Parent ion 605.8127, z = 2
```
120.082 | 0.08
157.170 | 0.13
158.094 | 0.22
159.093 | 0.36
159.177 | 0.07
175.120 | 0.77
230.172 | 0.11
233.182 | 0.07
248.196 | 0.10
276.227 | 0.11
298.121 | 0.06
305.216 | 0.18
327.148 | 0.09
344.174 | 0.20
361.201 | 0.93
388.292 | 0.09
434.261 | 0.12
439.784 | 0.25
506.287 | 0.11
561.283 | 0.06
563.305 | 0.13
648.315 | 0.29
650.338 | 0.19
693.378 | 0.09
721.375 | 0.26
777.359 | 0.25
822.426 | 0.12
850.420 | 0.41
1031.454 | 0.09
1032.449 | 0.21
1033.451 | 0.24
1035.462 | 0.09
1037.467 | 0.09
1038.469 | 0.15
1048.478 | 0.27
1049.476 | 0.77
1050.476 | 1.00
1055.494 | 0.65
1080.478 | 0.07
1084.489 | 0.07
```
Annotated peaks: y1 at 175.120, y2 at 361.201, y4 at 561.283, y5 at 648.315, y6 at 777.359, b1 at 434.261, b2 at 563.305, b3 at 650.338, b4 at 721.375, b5 at 850.420, y1-NH3 at 158.094, y2-NH3 at 344.174, a4 at 693.378, a5 at 822.426, imm(W) at 159.093, intact tag at 305.216
Assignment: (tmtpro)-EESAEWR
How sure: 99%
Not ruled out: none close
Calculated mass: 1209.5951 Da
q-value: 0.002
Protein match: Cytospin-A (Specc1l, Q2KN98)
Location: 742-748

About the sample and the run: Source organism: Mus musculus. Recorded for this sample: run type: fraction series; material: neocortex; fraction: basic pH fraction 20. Peptides were produced with trypsin as the protease. Instrument: Orbitrap Exploris 480 (fragmentation by HCD).